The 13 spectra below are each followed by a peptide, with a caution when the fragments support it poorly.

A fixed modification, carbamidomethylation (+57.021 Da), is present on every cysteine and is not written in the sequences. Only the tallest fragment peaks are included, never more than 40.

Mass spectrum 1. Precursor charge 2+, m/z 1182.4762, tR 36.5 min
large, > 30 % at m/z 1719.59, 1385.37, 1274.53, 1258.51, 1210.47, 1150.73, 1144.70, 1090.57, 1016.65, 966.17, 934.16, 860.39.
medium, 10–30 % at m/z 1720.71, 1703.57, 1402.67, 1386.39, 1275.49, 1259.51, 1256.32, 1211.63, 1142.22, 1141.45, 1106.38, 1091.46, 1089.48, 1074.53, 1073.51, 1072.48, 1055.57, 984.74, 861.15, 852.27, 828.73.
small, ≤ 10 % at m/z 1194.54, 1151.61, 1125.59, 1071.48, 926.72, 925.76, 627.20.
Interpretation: NSMTPNPGYQP(+15.99)SMNTSDMM(+31.99)GR (30%)
Marked peaks: y11 = 1274.53; y12 +Q = 1402.67; y15 +PGY = 1719.59; y15++ = 860.39; y17++ +PN = 966.17; y18++ +T = 1016.65; y20++ +SM = 1125.59; b10 = 1090.57; b6-H2O = 627.20; b10-H2O = 1072.48; b10-NH3 = 1073.51; b10 M+1 = 1091.46; y11 M+1 = 1275.49; y15 M+1 = 1720.71

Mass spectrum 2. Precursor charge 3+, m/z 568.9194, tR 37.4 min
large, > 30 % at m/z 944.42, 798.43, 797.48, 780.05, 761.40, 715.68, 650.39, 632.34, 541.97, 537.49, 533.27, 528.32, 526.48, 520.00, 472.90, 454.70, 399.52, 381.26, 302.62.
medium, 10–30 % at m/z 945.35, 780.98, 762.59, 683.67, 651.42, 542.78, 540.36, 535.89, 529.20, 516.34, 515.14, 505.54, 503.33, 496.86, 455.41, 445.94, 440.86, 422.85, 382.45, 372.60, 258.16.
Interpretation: M(+15.99)DRNVEMFM(+31.99)NIEK (35%); or M(+15.99)DRNVEM(+31.99)FMNIEK (35%); or MDRNVEM(+31.99)FM(+15.99)NIEK (20%)
The fragments leave the site open.
Species: Mus musculus
Marked peaks under the best match: y4 = 503.33; y7 +MFM(+31.99) = 944.42; y7++ = 472.90; y8++ +E = 537.49; b4 = 533.27; b5 +V = 632.34; b6 +E = 761.40; b6++ = 381.26; b11++ = 715.68; b4-H2O = 515.14; y2-H2O or b4-H2O++ = 258.16; y12+++ or b8++ = 520.00; b6 M+1 = 762.59; y7 M+1 = 945.35

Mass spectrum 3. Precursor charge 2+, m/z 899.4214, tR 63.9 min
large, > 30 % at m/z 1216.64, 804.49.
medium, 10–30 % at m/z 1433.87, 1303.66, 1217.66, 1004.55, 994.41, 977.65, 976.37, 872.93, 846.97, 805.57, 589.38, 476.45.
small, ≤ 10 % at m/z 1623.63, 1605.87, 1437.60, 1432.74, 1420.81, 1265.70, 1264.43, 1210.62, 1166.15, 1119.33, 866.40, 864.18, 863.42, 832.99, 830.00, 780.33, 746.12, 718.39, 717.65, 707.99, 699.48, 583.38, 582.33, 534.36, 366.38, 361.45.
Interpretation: FW(+31.99)ESPDTVSQLDSVR (90%)
Modifications: dioxidation on W2 | Species: Mus musculus
Marked peaks: y4 = 476.45; y5 +L = 589.38; y7 +SQ = 804.49; y9 +TV = 1004.55; y11 +PD = 1216.64; y12 +S = 1303.66; y13 +E = 1432.74; b4 = 582.33; b8 = 994.41; b12 = 1437.60; b14 +SV = 1623.63; y6-H2O = 699.48; y13-H2O++ = 707.99; b8-H2O = 976.37; b14-H2O = 1605.87; y7 M+1 = 805.57; y11 M+1 = 1217.66

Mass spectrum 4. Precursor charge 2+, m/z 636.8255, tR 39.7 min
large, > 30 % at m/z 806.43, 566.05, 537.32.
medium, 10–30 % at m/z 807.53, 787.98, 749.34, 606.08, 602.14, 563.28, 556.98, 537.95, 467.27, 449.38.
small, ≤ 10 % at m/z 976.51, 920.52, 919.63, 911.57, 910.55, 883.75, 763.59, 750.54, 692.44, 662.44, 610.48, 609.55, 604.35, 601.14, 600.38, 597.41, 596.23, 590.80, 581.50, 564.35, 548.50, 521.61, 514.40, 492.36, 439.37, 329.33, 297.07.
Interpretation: AAGPGLGSVAM(+31.99)GPR (90%)
Modifications: dioxidation on M11 | Species: Mus musculus
Marked peaks: y3 +GPR = 329.33; y4 +M(+31.99) = 492.36; y5 +A = 563.28; y6 +V = 662.44; y7 +S = 749.34; y8 +G = 806.43; y9 +L = 919.63; y10 +G = 976.51; y11++ +P = 537.32; y12++ +G = 566.05; b4 = 297.07; b6 +GL = 467.27; y12-H2O++ = 556.98; b6-H2O = 449.38; b9-H2O = 692.44; a6 = 439.37; y5 M+1 = 564.35; y8 M+1 = 807.53; y9 M+1 = 920.52

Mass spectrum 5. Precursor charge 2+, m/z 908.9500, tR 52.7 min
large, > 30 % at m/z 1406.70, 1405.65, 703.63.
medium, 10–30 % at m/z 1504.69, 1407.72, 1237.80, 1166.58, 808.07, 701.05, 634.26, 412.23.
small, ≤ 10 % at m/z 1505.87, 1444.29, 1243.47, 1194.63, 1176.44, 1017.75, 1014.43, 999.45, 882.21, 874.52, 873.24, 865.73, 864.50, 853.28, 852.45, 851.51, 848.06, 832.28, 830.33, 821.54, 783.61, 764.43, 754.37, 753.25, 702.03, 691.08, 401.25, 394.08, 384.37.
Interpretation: SPQVPAAQQM(+31.99)LNFPEK (40%)
Marked peaks: y9 = 1166.58; y12 +PAA = 1405.65; y12++ = 703.63; y13 +V = 1504.69; y13++ = 753.25; b4 = 412.23; y14-H2O++ = 808.07; b4-H2O = 394.08; y5 or b7-NH3 = 634.26; y12 M+1 = 1406.70; y13 M+1 = 1505.87

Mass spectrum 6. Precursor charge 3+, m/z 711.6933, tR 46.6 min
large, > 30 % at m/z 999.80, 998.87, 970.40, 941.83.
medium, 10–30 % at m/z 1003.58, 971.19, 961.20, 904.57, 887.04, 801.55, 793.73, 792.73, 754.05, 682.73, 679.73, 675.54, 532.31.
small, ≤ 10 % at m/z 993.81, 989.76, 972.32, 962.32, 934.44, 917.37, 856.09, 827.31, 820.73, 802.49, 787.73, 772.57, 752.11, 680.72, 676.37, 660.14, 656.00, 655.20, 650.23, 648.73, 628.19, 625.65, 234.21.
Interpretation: HGGGGGGFGGGGFGSRSLVGLGGTK (90%)
Modifications: none
Marked peaks: y6 = 532.31; y17++ = 754.05; y19++ +GF = 856.09; y22++ +GGG = 941.83; y22+++ = 628.19; y23++ +G = 970.40; y24++ +G = 998.87; b18++ = 752.11; b19++ +V = 801.55; b24++ = 993.81; y23-H2O++ = 961.20; b3-H2O = 234.21; b23-H2O++ = 934.44

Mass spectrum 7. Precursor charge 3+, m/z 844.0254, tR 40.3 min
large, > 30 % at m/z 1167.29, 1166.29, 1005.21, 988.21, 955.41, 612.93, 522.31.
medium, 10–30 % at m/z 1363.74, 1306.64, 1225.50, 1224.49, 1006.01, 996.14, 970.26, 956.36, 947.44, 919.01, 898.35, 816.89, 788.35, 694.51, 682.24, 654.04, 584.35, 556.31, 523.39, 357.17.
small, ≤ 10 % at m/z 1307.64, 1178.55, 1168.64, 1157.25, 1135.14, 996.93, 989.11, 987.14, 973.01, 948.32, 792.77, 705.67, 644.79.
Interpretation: none found

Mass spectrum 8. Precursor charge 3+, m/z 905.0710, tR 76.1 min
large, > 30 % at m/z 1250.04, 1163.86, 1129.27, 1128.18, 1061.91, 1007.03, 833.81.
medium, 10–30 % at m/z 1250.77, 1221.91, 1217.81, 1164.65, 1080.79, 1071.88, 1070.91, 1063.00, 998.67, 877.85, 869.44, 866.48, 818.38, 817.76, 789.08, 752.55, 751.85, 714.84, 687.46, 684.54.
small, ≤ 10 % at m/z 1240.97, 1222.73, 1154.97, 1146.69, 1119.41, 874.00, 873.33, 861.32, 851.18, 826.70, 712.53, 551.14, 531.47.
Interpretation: NTGDADQW(+31.99)CPLLETLTDAEM(+15.99)EKK (35%)
Marked peaks: y6 = 751.85; y7 +D = 866.48; y12++ = 712.53; y17++ = 1070.91; y18++ +D = 1128.18; y19++ +A = 1163.86; y21++ +GD = 1250.04; y21+++ = 833.81; y17-H2O++ = 1061.91; y18-H2O++ = 1119.41; y19-H2O++ = 1154.97; y21-H2O++ = 1240.97; b7-H2O = 684.54; b20-H2O++ = 1146.69; y14++ or b14++ = 817.76; y9 or b9 = 1080.79

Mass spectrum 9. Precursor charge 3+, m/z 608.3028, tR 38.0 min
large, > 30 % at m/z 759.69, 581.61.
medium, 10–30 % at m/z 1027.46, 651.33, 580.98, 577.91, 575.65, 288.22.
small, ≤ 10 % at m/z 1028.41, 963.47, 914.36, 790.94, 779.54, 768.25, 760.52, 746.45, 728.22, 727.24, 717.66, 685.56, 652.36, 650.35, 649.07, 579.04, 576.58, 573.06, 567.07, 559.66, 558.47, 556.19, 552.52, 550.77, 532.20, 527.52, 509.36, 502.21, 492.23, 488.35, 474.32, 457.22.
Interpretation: no confident match

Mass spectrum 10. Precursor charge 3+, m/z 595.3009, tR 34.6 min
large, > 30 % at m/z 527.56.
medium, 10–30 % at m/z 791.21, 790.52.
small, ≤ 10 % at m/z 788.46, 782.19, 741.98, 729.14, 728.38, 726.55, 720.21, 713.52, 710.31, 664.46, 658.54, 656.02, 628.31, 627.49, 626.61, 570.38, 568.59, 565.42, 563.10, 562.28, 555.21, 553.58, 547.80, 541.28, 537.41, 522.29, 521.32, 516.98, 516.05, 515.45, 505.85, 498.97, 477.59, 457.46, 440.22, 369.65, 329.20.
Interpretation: GFPGERGSP(+15.99)GAQGLQGPR (70%)
Marked peaks: y6 = 627.49; y10++ = 498.97; y15++ = 741.98; y16++ +P = 790.52; y16+++ = 527.56; b14++ = 664.46; y6 M+1 = 628.31

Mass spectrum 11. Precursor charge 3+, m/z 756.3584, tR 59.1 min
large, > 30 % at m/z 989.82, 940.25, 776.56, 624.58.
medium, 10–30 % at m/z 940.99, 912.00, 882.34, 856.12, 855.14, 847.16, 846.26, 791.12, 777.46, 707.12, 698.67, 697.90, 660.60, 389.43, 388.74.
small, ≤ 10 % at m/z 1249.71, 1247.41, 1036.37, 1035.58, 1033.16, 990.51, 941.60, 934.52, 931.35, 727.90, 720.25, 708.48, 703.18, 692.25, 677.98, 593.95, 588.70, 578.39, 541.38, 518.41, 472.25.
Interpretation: SNSVGIQ(+0.98)DAFPDGSDPTFQKR (55%); or SN(+0.98)SVGIQDAFPDGSDPTFQKR (40%)
The fragments leave the site open.
Species: Mus musculus
Marked peaks under the best match: y4 = 578.39; y6 +PT = 776.56; y6++ = 388.74; y9 +GSD = 1035.58; y9++ = 518.41; y11 +PD = 1247.41; y11++ = 624.58; y12++ +F = 697.90; y14++ +DA = 791.12; y16++ +IQ(+0.98) = 912.00; y17++ +G = 940.25; y18++ +V = 989.82; y18+++ = 660.60; y17-H2O++ = 931.35; b6-NH3 = 541.38; y6 M+1 = 777.46

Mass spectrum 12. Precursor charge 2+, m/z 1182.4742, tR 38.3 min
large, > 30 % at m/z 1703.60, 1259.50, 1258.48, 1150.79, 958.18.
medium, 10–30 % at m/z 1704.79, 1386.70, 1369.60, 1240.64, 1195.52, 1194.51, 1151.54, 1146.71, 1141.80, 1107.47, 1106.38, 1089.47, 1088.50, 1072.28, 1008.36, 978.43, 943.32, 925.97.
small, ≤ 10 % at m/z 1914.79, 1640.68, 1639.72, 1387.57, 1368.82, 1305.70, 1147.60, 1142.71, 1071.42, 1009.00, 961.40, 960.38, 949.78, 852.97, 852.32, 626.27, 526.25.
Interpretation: NSM(+15.99)TPNPGYQPSMNTSDMM(+31.99)GR (20%); or NSM(+15.99)TPNPGYQPSMNTSDM(+31.99)MGR (20%)
The fragments leave the site open.
Marked peaks under the best match: y4 = 526.25; y8 = 943.32; y11 +PSM = 1258.48; y12 +Q = 1386.70; y15 +PGY = 1703.60; y15++ = 852.32; y17 +PN = 1914.79; y17++ = 958.18; y18++ +T = 1008.36; b9 = 978.43; b10 +Q = 1106.38; y12-NH3 = 1369.60; b9-H2O = 960.38; b9-NH3 = 961.40; b10-H2O = 1088.50; b10 M+1 = 1107.47; y11 M+1 = 1259.50; y12 M+1 = 1387.57; y15 M+1 = 1704.79

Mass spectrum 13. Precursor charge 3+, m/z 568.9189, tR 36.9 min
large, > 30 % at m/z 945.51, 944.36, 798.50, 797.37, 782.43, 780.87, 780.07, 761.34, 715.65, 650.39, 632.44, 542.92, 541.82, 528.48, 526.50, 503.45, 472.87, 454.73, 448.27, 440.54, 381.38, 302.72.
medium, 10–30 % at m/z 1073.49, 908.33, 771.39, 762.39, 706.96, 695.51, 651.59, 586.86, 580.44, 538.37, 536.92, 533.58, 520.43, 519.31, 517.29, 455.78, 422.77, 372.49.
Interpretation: M(+15.99)DRNVEMFM(+31.99)NIEK (65%); or M(+15.99)DRNVEM(+31.99)FMNIEK (10%); or M(+15.99)DRNVEFMM(+31.99)NIEK (10%)
Marked peaks under the best match: y4 = 503.45; y7 +MFM(+31.99) = 944.36; y7++ = 472.87; y8 +E = 1073.49; y9++ +V = 586.86; b5 = 632.44; b6 +E = 761.34; b6++ = 381.38; b8++ +MF = 520.43; b11++ +M(+31.99)NI = 715.65; b6 M+1 = 762.39; y7 M+1 = 945.51

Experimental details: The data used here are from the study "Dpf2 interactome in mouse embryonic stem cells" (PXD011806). organism=Mus musculus. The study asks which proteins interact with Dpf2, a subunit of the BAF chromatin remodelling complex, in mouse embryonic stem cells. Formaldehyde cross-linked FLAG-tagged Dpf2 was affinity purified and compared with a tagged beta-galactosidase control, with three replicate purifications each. The sample: strain: E14; material: embryonic stem cells; extract: formaldehyde cross-linked FLAG affinity purification eluate, all gel bands. Digestion protease: trypsin. Acquired on LTQ Orbitrap Velos with CID. The fragment scans are low resolution (about ±0.5 m/z).